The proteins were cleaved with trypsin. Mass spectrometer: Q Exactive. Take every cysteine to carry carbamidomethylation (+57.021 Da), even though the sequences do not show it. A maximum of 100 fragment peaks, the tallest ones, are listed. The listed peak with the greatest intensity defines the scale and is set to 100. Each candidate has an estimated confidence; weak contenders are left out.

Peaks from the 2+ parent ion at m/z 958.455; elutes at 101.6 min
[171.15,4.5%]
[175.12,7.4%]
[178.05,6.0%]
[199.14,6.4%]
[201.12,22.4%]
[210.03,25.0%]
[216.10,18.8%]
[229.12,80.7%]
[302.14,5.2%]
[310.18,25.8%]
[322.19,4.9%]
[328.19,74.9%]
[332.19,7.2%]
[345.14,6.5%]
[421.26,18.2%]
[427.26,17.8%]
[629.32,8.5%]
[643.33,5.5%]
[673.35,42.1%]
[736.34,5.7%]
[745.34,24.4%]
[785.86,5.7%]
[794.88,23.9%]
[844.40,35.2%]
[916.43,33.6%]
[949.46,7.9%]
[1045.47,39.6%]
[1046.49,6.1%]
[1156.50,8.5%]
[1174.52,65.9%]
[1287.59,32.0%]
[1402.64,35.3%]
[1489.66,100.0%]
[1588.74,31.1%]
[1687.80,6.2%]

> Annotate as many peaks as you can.
171.15 (int. VV-CO) | 175.12 (y(1)) | 199.14 (int. VV) | 201.12 (a(2)) | 229.12 (b(2)) | 302.14 (int. VSD) | 310.18 (b(3)-H2O) | 322.19 (y(2)) | 328.19 (b(3)) | 421.26 (y(3)) | 427.26 (b(4)) | 629.32 (b(6)) | 673.35 (y(5)) | 736.34 (y(13)-H2O^2+) | 745.34 (y(13)^2+) | 785.86 (y(14)-H2O^2+) | 794.88 (y(14)^2+) | 844.40 (y(15)^2+) | 916.43 (y(8)) | 949.46 (p-H2O^2+) | 1045.47 (y(9)) | 1156.50 (y(10)-H2O) | 1174.52 (y(10)) | 1287.59 (y(11)) | 1402.64 (y(12)) | 1489.66 (y(13)) | 1588.74 (y(14)) | 1687.80 (y(15))

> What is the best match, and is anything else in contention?
  EVVVSDIEEAGDHDVFR	99%

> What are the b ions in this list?
b2, b3, b4 and b6.

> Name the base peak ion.
m/z 1489.66, ion y(13), the last 13 residues (SDIEEAGDHDVFR), charge 1+.

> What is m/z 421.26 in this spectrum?
Ion: y(3). m/z: 421.26. Corresponds to the last 3 residues (VFR), charge 1+.